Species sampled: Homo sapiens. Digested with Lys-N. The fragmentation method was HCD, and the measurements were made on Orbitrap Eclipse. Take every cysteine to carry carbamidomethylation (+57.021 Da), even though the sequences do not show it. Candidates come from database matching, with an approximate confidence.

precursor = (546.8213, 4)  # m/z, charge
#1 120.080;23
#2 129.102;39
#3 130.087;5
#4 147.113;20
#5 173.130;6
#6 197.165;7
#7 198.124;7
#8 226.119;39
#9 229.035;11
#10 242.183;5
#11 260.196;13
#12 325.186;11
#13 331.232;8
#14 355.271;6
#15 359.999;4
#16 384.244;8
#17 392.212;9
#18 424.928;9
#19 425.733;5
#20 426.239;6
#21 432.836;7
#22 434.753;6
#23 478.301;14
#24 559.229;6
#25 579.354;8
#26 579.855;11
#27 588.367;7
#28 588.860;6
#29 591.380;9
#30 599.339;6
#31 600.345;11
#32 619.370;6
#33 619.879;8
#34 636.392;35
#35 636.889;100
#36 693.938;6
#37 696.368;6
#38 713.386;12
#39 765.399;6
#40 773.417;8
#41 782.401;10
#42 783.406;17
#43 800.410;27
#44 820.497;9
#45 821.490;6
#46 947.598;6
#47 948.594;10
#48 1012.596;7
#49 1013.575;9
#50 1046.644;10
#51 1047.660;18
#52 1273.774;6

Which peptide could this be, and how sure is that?
KILEDNSIPQVKDIIFAIK
Reliability: 0.99

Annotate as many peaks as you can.
immonium F 120.08
y1-H2O+ 129.10
y1-NH3+ 130.09
y1+ 147.11
b2+ 242.18
y2+ 260.20
int PQV 325.19
y3+ 331.23
b3+ 355.27
y4+ 478.30
y10-NH3++ 579.35
y10-NH3++ iso1 579.86
y5+ 591.38
b5+ 599.34
y11++ 636.39
b6-NH3+ 696.37
b6+ 713.39
b7-H2O+ 782.40
b7+ 800.41
y8+ 947.60
y9+ 1046.64

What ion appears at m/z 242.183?
m/z 242.183 is identified as b2+, representing the first 2 residues (KI), charge 1+.

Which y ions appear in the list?
y1, y2, y3, y4, y5, y8, y9 and y11.

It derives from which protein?
Pyruvate dehydrogenase E1 component subunit beta, mitochondrial (PDHB, P11177), residues 336 to 354.

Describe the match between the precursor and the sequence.
The error is -0.2 ppm, given a calculated m/z of 546.8214.